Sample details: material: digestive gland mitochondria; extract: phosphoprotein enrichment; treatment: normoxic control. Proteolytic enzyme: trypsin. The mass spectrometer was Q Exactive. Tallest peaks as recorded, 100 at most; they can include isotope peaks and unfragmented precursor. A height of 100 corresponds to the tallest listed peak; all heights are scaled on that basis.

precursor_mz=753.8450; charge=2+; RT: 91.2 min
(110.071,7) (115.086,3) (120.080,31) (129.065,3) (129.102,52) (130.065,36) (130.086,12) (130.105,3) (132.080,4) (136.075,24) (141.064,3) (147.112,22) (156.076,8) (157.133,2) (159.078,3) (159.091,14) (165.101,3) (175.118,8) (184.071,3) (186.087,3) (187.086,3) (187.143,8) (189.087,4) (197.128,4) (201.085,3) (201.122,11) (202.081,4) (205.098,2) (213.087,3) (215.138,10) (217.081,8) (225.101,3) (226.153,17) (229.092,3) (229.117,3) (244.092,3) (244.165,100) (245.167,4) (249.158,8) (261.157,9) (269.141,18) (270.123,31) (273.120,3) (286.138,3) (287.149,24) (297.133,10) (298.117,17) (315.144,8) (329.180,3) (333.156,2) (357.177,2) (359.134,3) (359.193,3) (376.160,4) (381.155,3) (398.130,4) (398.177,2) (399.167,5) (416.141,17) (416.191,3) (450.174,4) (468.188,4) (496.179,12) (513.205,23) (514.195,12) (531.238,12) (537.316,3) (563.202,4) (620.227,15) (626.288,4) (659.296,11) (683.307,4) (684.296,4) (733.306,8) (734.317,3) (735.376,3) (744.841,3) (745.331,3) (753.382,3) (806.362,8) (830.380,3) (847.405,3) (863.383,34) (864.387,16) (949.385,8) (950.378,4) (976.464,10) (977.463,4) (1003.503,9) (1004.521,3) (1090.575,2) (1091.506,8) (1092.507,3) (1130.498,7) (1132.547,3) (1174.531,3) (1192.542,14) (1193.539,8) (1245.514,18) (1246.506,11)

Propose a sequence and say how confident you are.
QWTDIGFQGDDPK
Estimated probability: 0.99

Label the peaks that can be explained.
147.112 y1
244.165 y2
359.193 y3
531.238 y5
659.296 y6
806.362 y7
863.383 y8
1091.506 y10
1192.542 y11
315.144 b2
416.191 b3
129.102 y1-H2O
130.086 y1-NH3
226.153 y2-H2O
1174.531 y11-H2O
297.133 b2-H2O
298.117 b2-NH3
398.177 b3-H2O
399.167 b3-NH3
513.205 b4-H2O
514.195 b4-NH3
626.288 b5-H2O
683.307 b6-H2O
684.296 b6-NH3
830.380 b7-H2O
1245.514 b11-H2O
287.149 a2
744.841 precursor-H2O^2
745.331 precursor-NH3^2
186.087 int(QG)
189.087 int(TD-CO)
201.122 int(DI-CO)
205.098 int(GF)
213.087 int(DP)
217.081 int(TD)
229.117 int(DI)
286.138 int(DIG)
333.156 int(GFQ)
416.141 int(QGDD)
120.080 imm. F
159.091 imm. W
130.105 y1-H2O isotope
245.167 y2 isotope
864.387 y8 isotope
1092.507 y10 isotope
1193.539 y11 isotope